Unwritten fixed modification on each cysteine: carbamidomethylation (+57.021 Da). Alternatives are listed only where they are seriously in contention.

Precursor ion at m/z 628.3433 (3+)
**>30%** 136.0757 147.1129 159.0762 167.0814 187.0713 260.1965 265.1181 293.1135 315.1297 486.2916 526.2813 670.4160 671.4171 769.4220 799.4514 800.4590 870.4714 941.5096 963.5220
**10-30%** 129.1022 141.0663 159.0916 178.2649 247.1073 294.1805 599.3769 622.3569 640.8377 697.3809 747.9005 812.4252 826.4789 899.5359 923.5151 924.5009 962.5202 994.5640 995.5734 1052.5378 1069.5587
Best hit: no reliable match
Neutral mass: 1882.008 Da

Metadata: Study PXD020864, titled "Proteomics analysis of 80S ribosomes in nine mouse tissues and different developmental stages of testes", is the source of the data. The origin of the sample is Mus musculus. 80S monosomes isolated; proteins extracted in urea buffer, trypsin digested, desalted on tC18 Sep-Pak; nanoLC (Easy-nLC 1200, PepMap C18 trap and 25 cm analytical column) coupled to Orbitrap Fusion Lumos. Experimental condition: material: liver; time: adult; extract: 80S ribosome (monosome) proteins. Enzymatic digestion was performed using trypsin. Spectra were acquired by HCD fragmentation; the instrument was Orbitrap Fusion Lumos.